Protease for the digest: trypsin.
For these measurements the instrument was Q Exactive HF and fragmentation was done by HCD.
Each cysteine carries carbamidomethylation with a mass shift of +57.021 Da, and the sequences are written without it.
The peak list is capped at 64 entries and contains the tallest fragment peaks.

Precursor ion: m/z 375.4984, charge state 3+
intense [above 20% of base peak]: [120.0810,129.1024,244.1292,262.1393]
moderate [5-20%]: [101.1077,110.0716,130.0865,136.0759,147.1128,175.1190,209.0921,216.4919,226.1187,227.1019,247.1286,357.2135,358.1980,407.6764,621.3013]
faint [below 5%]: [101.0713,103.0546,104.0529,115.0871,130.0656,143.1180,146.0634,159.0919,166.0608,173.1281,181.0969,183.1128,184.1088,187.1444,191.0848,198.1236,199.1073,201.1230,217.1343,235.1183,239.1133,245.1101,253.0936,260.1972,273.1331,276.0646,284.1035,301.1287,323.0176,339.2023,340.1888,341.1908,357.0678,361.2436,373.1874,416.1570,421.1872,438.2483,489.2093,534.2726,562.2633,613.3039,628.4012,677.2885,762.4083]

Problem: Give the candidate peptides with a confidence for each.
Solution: FYHDWNDK - high

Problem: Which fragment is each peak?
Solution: 147.11 y1 | 262.14 y2 | 562.26 y4 | 677.29 y5 | 407.68 y6(2+) | 489.21 y7(2+) | 129.10 y1-H2O | 130.09 y1-NH3 | 244.13 y2-H2O | 245.11 y2-NH3 | 416.16 int(YHD) | 101.11 K immonium | 110.07 H immonium | 120.08 F immonium | 136.08 Y immonium | 159.09 W immonium

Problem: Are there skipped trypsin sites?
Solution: None present.

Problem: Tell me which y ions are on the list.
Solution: y1, y2, y4, y5, y6 and y7.

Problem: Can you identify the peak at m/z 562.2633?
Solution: What appears at m/z 562.2633 is y4, namely the last 4 residues (WNDK), charge 1+.